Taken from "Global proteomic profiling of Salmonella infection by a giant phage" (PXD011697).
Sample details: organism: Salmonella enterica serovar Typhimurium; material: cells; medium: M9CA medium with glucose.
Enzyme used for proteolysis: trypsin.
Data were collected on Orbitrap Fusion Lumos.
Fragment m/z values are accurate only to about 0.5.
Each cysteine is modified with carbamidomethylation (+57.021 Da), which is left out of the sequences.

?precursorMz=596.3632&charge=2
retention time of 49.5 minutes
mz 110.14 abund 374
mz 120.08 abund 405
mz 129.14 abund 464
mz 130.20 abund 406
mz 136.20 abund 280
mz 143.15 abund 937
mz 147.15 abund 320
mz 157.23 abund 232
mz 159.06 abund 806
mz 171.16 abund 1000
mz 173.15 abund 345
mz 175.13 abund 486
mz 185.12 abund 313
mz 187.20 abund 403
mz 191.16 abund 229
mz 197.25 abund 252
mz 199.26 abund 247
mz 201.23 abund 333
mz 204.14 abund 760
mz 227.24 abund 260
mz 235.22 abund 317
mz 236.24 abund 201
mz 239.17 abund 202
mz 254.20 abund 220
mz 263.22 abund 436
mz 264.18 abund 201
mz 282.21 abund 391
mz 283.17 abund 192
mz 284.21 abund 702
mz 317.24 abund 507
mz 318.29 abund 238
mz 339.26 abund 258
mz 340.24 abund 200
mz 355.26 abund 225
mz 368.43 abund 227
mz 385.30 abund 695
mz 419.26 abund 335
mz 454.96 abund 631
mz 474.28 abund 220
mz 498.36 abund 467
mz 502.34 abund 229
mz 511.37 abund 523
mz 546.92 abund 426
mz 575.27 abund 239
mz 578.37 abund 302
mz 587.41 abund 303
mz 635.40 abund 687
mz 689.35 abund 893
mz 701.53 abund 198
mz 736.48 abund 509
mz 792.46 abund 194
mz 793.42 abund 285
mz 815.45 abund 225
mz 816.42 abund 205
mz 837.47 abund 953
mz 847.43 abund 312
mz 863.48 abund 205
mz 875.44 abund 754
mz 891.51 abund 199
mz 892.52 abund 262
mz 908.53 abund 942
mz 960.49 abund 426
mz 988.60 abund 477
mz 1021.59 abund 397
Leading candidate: VALATTHLPLR (confidence 99%)
Modifications: none | Mass error: -1.4 ppm | Bond coverage: 9 of 10
Annotated peaks:
mz 110.14 abund 374 imm H
mz 120.08 abund 405 unassigned
mz 129.14 abund 464 unassigned
mz 130.20 abund 406 unassigned
mz 136.20 abund 280 unassigned
mz 143.15 abund 937 a(2)
mz 147.15 abund 320 unassigned
mz 157.23 abund 232 unassigned
mz 159.06 abund 806 unassigned
mz 171.16 abund 1000 b(2)
mz 173.15 abund 345 unassigned
mz 175.13 abund 486 y(1)
mz 185.12 abund 313 unassigned
mz 187.20 abund 403 unassigned
mz 191.16 abund 229 unassigned
mz 197.25 abund 252 unassigned
mz 199.26 abund 247 unassigned
mz 201.23 abund 333 unassigned
mz 204.14 abund 760 unassigned
mz 227.24 abund 260 unassigned
mz 235.22 abund 317 unassigned
mz 236.24 abund 201 unassigned
mz 239.17 abund 202 unassigned
mz 254.20 abund 220 unassigned
mz 263.22 abund 436 unassigned
mz 264.18 abund 201 unassigned
mz 282.21 abund 391 unassigned
mz 283.17 abund 192 unassigned
mz 284.21 abund 702 b(3)
mz 317.24 abund 507 unassigned
mz 318.29 abund 238 unassigned
mz 339.26 abund 258 unassigned
mz 340.24 abund 200 unassigned
mz 355.26 abund 225 b(4)
mz 368.43 abund 227 unassigned
mz 385.30 abund 695 y(3)
mz 419.26 abund 335 y(7)++
mz 454.96 abund 631 y(8)++
mz 474.28 abund 220 unassigned
mz 498.36 abund 467 y(4)
mz 502.34 abund 229 y(9)-H2O++
mz 511.37 abund 523 y(9)++
mz 546.92 abund 426 y(10)++
mz 575.27 abund 239 unassigned
mz 578.37 abund 302 unassigned
mz 587.41 abund 303 parent-H2O++
mz 635.40 abund 687 y(5)
mz 689.35 abund 893 unassigned
mz 701.53 abund 198 unassigned
mz 736.48 abund 509 y(6)
mz 792.46 abund 194 unassigned
mz 793.42 abund 285 unassigned
mz 815.45 abund 225 unassigned
mz 816.42 abund 205 unassigned
mz 837.47 abund 953 y(7)
mz 847.43 abund 312 unassigned
mz 863.48 abund 205 unassigned
mz 875.44 abund 754 unassigned
mz 891.51 abund 199 y(8)-NH3
mz 892.52 abund 262 unassigned
mz 908.53 abund 942 y(8)
mz 960.49 abund 426 unassigned
mz 988.60 abund 477 unassigned
mz 1021.59 abund 397 y(9)